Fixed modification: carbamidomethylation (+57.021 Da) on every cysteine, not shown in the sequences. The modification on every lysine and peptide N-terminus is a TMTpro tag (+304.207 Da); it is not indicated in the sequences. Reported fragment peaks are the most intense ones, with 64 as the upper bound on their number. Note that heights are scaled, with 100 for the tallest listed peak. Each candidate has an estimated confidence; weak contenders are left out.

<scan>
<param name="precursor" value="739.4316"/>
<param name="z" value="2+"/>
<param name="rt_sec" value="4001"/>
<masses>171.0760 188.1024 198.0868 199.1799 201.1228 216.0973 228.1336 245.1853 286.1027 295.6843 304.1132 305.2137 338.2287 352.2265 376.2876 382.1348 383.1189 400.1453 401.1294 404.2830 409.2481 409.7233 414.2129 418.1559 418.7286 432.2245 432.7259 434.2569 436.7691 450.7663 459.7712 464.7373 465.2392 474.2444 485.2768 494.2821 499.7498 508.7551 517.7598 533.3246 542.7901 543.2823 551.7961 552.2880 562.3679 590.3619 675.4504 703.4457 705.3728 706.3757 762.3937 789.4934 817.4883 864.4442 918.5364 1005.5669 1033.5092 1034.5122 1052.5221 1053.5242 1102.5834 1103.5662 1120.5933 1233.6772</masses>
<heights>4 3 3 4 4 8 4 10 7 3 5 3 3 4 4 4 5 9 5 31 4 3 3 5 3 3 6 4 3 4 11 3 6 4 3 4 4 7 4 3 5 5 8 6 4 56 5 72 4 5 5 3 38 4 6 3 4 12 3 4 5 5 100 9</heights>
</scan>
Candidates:
1. VWINTSDIIL - 99%
Modified residues: only the fixed ones
Theoretical neutral mass: 1476.8513 Da
Backbone bonds with an ion: 8 of 9
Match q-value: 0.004
Observed mass: 1476.849 Da
Cleavage: one end was not made by the enzyme
Residues whose order the peaks leave open: none
Peak assignments:
188.1024: internal-NT-CO
198.0868: internal-NT-H2O
216.0973: internal-NT
228.1336: internal-IN
245.1853: y2
286.1027: internal-TSD-H2O
304.1132: internal-TSD
305.2137: intact tag
376.2876: a1
404.2830: b1
414.2129: internal-WIN
418.1559: internal-NTSD
562.3679: a2
590.3619: b2
675.4504: a3
703.4457: b3
789.4934: a4
817.4883: b4
918.5364: b5
1005.5669: b6
1102.5834: b7-H2O
1103.5662: b7-NH3
1120.5933: b7
1233.6772: b8

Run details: The analysed material came from Homo sapiens. The study tests whether the multi-kinase inhibitor Regorafenib acts through DHODH inhibition in neuroblastoma. Proteomes of SK-N-BE(2)C cells treated with Regorafenib or DMSO were compared with DHODH shRNA knockdown and LacZ control cells, three biological replicates each. All samples were multiplexed in one TMTpro 18-plex set and fractionated. Experimental condition: strain: SK-N-BE(2)C; material: cells; medium: DMEM with 10% fetal bovine serum; mixed conditions: Regorafenib vs DMSO vehicle, DHODH shRNA knockdown vs LacZ control; fraction: fraction 7. Proteins were digested with trypsin. Fragment spectra were generated by HCD and measured on Orbitrap Fusion Lumos.